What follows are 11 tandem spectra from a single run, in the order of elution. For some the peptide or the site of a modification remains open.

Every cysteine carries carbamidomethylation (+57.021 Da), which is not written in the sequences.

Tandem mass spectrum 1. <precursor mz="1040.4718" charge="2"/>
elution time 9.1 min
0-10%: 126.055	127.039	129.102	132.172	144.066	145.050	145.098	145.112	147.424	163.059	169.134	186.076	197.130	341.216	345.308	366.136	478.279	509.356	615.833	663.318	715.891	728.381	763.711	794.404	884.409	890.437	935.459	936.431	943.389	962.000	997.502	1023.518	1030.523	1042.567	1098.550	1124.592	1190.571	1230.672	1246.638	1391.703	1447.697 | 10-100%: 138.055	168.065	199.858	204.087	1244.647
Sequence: no confident match

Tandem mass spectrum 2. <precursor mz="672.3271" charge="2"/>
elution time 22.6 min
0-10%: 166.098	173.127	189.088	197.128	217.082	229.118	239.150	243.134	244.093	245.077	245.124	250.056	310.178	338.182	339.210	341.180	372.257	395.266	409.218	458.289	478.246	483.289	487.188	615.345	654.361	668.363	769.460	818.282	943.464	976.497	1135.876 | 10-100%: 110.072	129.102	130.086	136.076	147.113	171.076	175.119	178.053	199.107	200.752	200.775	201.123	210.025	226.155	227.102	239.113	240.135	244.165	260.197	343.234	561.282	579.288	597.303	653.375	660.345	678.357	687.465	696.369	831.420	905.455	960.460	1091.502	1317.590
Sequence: none found
Some peaks fit a peptide that may have been co-isolated: HTVASTVPEMESEDQKPK [z=3] - y1 147.11, b2 239.11, y2 244.17, b3 338.18, b4 409.22, b6 597.30, y5 615.35, b7 696.37, y7 831.42, y8 960.46, y9 1091.50

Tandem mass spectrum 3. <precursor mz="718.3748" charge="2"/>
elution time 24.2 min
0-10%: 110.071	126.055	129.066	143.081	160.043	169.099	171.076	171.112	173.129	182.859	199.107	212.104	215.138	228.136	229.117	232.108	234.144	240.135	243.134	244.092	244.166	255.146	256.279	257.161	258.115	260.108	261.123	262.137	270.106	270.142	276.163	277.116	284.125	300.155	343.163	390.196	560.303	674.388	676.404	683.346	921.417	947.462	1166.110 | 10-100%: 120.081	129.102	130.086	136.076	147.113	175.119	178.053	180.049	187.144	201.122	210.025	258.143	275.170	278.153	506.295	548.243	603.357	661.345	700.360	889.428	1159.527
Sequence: KFEEQITAVDQK
Estimated confidence: 90%
Backbone bonds with an ion: 6 of 11
Identified fragments:
- immonium F, 120.08
- y1-H2O, 129.10
- y1-NH3, 130.09
- y1, 147.11
- y2-H2O, 257.16
- y2-NH3, 258.14
- y2, 275.17
- y3, 390.20
- y5, 560.30
- y6, 661.35
- b8, 947.46

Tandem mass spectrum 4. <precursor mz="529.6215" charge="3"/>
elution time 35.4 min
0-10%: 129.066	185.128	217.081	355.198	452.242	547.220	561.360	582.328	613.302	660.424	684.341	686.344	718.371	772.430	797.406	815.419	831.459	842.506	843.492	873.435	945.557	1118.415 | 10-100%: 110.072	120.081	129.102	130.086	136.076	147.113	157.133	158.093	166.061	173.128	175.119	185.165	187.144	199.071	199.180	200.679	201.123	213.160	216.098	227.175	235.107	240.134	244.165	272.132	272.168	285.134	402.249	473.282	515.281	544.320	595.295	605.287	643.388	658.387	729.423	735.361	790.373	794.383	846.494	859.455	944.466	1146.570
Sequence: no peptide assigned

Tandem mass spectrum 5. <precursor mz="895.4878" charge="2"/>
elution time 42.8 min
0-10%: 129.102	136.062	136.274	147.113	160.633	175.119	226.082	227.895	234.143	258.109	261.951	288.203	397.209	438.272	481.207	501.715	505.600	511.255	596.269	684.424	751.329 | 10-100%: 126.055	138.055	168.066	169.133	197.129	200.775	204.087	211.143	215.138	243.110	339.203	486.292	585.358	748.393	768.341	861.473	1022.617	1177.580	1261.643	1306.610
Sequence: not identified

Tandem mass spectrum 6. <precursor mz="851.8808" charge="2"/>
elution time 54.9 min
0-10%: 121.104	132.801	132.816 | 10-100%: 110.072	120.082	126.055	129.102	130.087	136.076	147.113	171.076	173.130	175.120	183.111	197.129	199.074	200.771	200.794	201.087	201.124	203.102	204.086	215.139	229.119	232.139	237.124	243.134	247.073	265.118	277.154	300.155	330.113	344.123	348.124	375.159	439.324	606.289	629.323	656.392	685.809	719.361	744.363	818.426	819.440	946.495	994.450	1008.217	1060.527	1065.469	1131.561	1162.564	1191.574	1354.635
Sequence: unassigned
Some peaks fit a peptide that may have been co-isolated: DMTYMNQVISESQR [z=2] - y1 175.12, b2 247.07, b3 348.12, y5 606.29, y8 946.50, y10 1191.57, y11 1354.64

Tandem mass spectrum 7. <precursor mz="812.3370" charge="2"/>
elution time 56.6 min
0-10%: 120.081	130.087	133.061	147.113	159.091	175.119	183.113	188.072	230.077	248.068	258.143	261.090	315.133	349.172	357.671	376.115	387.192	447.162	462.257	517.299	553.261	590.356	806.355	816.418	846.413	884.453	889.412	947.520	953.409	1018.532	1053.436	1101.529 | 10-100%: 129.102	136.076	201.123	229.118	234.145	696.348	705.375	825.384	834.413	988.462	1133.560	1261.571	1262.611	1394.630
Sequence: DCSCLYEYGMIGR
Estimated confidence: 85%
Backbone bonds with an ion: 6 of 12
Identified fragments:
- immonium Y, 136.08
- y1, 175.12
- a2, 248.07
- y6, 696.35
- y7, 825.38
- y8, 988.46
- y9, 1101.53
- y10, 1261.57
Likely co-fragmented peptide: DIMEDAIEDKLDSK [z=2] - y1 147.11, b2 229.12, y2 234.15, y3 349.17, y4 462.26, y6 705.38, y10 1133.56, y11 1262.61

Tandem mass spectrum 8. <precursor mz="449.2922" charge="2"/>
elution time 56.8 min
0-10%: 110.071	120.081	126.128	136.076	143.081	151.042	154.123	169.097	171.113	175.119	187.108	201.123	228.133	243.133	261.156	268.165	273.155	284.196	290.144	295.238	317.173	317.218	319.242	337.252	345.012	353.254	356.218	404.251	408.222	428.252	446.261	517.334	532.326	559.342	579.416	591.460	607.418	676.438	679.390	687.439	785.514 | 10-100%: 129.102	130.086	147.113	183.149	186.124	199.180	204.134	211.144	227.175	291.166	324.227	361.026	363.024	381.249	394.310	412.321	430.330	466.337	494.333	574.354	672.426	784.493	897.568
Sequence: IIPELKGK
Estimated confidence: 60%
Identified fragments:
- y1-H2O, 129.10
- y1-NH3, 130.09
- y1, 147.11
- y2-H2O, 186.12
- y2-NH3, 187.11
- a2, 199.18
- y2, 204.13
- b2, 227.18
- b3, 324.23
- int ELKG, 428.25
- y5, 574.35
- b6-H2O, 676.44
- y7, 784.49

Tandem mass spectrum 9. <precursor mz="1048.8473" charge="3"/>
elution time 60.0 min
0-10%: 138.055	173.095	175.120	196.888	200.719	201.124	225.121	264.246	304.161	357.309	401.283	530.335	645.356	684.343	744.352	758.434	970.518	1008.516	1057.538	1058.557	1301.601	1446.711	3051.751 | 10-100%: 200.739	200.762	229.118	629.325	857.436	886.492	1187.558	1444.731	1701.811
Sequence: not identified

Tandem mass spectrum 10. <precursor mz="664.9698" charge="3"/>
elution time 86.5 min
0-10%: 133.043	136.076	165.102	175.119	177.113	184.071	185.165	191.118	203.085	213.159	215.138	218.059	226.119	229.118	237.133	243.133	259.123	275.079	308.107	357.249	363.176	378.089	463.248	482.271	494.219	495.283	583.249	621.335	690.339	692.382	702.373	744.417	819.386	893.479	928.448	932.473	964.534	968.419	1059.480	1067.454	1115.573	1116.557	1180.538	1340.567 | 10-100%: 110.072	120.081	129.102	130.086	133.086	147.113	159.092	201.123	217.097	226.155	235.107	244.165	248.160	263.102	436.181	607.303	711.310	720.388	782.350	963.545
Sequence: FDFCGCGWPQHMLIPK
Estimated confidence: 90%
Backbone bonds with an ion: 5 of 15
Identified fragments:
- immonium H, 110.07
- immonium F, 120.08
- y1-H2O, 129.10
- y1-NH3, 130.09
- immonium C(cam), 133.04
- y1, 147.11
- immonium W, 159.09
- y2-H2O, 226.16
- a2, 235.11
- y2, 244.17
- b2, 263.10
- int GCG, 275.08
- y3, 357.25
- int PQH, 363.18
- int CGC, 378.09
- y8++, 482.27
- int PQHM, 494.22
- int PQHML, 607.30
- int PQHMLI, 720.39
- y8, 963.55

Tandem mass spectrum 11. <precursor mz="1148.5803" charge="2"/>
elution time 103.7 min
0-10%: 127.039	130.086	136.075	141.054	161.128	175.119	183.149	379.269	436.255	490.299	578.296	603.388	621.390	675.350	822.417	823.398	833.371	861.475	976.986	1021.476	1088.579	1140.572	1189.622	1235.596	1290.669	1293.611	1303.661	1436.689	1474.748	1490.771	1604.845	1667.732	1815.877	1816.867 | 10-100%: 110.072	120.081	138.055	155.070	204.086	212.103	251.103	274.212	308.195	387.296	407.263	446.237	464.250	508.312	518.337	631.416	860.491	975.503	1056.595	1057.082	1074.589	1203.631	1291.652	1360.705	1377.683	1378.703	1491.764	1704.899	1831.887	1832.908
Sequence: [Gln->pyro-Glu]-QQPQSRPLLGDSVSSTTSPTAR
Estimated confidence: 60%
Identified fragments:
- y1, 175.12
- a2, 212.10
- b19++, 975.50
- b10, 1088.58
- b11, 1203.63
- b12, 1290.67
- y14-H2O, 1360.71
- y14, 1378.70
- y15-NH3, 1474.75
- y15, 1491.76

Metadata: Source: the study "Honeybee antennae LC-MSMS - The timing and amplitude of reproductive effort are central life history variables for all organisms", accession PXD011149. Species sampled: Apis mellifera. The study asks why honey bees selected for royal jelly production raise far more queens, focusing on sensory differences in nurse bees. Antennal proteomes of nurse bees from unselected Italian bees and royal jelly bees (3 colonies each) were compared by label-free quantification. Cleaved with trypsin. The instrument in this experiment was Q Exactive.